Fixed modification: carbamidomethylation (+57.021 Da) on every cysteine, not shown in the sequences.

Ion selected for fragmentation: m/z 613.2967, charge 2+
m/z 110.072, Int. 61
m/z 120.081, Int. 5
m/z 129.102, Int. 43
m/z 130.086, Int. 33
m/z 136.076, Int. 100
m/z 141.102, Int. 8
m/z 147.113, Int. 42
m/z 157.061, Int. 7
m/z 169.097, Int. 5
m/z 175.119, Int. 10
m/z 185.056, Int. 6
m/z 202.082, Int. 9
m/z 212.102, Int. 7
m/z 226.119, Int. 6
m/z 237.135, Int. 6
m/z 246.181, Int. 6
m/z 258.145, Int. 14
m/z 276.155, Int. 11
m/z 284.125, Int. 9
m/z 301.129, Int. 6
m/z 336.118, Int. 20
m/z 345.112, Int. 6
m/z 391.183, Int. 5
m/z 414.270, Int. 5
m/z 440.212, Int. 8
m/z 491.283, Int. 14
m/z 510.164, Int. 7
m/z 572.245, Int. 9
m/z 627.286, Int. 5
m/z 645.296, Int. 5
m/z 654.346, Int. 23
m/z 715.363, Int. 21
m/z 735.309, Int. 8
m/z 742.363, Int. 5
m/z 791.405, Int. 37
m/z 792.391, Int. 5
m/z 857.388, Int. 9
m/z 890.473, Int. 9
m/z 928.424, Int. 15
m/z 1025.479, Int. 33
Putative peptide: DGYVHYGSTVK
Confidence in the match: 0.99
Calculated mass: 1224.5775 Da | Mass error: +1.1 ppm | Share of listed intensity explained: 65% | Bond coverage: 6 of 10 | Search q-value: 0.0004 | Neutral mass: 1224.579 Da | Order not shown by the fragments: D1-Y3, G7-T9
Fragment annotation:
147.113 y1 +K
246.181 y2 +V
491.283 y5 +GST
654.346 y6 +Y
791.405 y7 +H
890.473 y8 +V
336.118 b3 +DGY
572.245 b5 +VH
735.309 b6 +Y
129.102 y1-H2O
130.086 y1-NH3
237.135 int(VH)
301.129 int(HY)
110.072 immonium H
136.076 immonium Y

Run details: Species listed for the study: Spodoptera frugiperda and Trichoplusia ni. Recorded for this sample: strain: Sf21; material: cells; extract: tryptic peptides, high pH reversed-phase prefractionated; method: MaxQuant Andromeda peak list, HCD FTMS. The sample was digested using trypsin. Charge deconvolution was applied to those fragments whose charge was readable.